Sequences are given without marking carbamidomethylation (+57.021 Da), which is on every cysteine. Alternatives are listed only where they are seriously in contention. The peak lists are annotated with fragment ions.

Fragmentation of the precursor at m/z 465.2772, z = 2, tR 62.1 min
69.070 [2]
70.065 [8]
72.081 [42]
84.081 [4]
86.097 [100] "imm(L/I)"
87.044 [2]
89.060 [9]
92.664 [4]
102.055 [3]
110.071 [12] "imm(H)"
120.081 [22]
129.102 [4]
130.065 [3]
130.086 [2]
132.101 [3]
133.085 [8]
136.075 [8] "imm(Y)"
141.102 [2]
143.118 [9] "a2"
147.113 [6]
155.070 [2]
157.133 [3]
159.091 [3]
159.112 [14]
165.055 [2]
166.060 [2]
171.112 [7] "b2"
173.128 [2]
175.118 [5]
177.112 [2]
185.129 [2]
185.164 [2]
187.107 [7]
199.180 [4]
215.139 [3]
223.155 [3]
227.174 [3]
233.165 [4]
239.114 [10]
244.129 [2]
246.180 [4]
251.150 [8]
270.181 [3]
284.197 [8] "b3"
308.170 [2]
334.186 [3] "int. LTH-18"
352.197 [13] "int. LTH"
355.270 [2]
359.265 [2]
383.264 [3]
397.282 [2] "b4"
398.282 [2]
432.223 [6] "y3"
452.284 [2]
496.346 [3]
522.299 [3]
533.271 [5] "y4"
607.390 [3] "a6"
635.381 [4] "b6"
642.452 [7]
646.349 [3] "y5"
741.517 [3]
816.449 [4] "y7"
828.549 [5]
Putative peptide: LGILTHLY
Confidence in the match: likely

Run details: The sample analysed here came from Homo sapiens. Experimental condition: material: saliva. The digestion used trypsin. Tandem mass spectra were obtained on Q Exactive by means of HCD fragmentation.